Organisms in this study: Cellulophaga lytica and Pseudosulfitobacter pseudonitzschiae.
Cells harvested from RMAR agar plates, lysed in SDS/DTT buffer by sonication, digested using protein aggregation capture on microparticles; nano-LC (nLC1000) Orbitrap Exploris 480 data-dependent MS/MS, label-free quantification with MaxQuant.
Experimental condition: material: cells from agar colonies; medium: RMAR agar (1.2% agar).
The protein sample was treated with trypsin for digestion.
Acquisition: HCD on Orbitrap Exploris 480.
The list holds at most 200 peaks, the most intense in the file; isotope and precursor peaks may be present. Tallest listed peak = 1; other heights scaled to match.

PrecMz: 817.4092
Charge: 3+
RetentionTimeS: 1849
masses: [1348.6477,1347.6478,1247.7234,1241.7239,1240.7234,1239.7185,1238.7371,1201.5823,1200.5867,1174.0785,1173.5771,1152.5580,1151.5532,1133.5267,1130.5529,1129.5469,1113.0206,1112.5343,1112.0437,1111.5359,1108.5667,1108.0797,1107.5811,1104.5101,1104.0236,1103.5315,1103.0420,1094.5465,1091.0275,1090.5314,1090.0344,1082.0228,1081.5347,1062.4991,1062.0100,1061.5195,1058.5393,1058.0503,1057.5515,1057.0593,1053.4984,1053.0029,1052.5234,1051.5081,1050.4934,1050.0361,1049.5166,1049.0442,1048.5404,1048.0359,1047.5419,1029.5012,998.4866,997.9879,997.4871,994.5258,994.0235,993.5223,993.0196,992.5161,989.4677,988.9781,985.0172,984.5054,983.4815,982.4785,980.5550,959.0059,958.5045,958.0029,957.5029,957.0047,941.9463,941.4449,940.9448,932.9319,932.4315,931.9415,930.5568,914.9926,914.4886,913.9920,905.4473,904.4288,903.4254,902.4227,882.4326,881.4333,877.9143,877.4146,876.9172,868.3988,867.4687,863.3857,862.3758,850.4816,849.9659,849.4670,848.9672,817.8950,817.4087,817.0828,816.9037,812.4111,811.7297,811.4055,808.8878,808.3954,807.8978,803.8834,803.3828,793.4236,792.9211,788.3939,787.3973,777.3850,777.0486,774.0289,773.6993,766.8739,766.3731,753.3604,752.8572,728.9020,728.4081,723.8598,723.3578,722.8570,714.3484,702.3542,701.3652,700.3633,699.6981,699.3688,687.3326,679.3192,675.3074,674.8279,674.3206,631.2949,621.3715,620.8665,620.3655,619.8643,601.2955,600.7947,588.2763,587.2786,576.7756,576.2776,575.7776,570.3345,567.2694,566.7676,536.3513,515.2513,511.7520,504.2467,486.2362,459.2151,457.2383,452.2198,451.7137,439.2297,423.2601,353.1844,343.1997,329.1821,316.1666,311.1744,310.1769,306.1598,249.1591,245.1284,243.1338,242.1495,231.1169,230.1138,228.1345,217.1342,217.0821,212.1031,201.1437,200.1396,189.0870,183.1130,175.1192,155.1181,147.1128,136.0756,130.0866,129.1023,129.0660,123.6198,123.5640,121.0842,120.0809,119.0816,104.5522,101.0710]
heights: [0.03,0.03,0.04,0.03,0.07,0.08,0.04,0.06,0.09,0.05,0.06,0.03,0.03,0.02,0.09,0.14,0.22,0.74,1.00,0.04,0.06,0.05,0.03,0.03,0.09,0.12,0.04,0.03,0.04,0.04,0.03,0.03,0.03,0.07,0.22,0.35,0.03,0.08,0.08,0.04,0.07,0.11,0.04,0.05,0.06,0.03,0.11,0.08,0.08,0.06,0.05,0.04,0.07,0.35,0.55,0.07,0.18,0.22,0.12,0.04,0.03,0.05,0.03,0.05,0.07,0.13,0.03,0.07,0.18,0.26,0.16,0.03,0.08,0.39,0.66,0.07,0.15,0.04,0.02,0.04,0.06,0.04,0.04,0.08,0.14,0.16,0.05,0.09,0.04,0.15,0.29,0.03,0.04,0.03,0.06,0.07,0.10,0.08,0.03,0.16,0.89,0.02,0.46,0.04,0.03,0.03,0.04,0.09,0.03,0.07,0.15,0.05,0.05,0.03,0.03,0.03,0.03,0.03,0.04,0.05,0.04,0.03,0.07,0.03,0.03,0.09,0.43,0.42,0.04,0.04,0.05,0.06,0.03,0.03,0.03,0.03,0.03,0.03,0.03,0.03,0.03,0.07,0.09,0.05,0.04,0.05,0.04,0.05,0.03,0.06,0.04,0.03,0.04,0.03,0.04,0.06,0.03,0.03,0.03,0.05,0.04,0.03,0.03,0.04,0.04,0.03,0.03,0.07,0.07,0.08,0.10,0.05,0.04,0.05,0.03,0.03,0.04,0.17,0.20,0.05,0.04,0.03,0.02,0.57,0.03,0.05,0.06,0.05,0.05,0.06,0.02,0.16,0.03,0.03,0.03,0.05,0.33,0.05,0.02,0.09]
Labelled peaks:
- 175.1192: y1
- 687.3326: y5
- 1029.5012: y8
- 515.2513: y8²⁺
- 679.3192: y11²⁺
- 752.8572: y12²⁺
- 803.3828: y13²⁺
- 876.9172: y14²⁺
- 940.9448: y15²⁺
- 997.4871: y16²⁺
- 1061.5195: y17²⁺
- 1112.0437: y18²⁺
- 228.1345: b2
- 329.1821: b3
- 457.2383: b4
- 1081.5347: b18²⁺
- 868.3988: y14-NH3²⁺
- 931.9415: y15-H2O²⁺
- 932.4315: y15-NH3²⁺
- 988.9781: y16-NH3²⁺
- 1053.0029: y17-NH3²⁺
- 1103.0420: y18-H2O²⁺
- 1103.5315: y18-NH3²⁺
- 311.1744: b3-H2O
- 439.2297: b4-H2O
- 1129.5469: b19-H2O²⁺
- 200.1396: a2
- 811.4055: parent-H2O³⁺
- 811.7297: parent-NH3³⁺
- 817.4087: parent³⁺
- 212.1031: int TQ-H2O
- 230.1138: int TQ
- 242.1495: int QI
- 343.1997: int ITQ
- 101.0710: Q immonium
- 120.0809: F immonium
- 121.0842: F immonium+i
- 201.1437: a2+i
- 231.1169: int TQ+i
- 753.3604: y12²⁺+i
- 803.8834: y13²⁺+i
- 877.4146: y14²⁺+i
- 877.9143: y14²⁺+2i
- 932.9319: y15-NH3²⁺+i
- 941.4449: y15²⁺+i
- 941.9463: y15²⁺+2i
- 997.9879: y16²⁺+i
- 998.4866: y16²⁺+2i
- 1053.4984: y17-NH3²⁺+i
- 1104.0236: y18-NH3²⁺+i
Suggested sequence: NITQIQFTFNVDRGENHFNR
Certainty: 99%
Other contenders: none found
Mods: none; Formula: C107H160N34O33; Precursor error: +7.0 ppm; Matched intensity: 44%; Residues the ladder does not order: N1-I2, N10-D12, R13-E15, N16-F18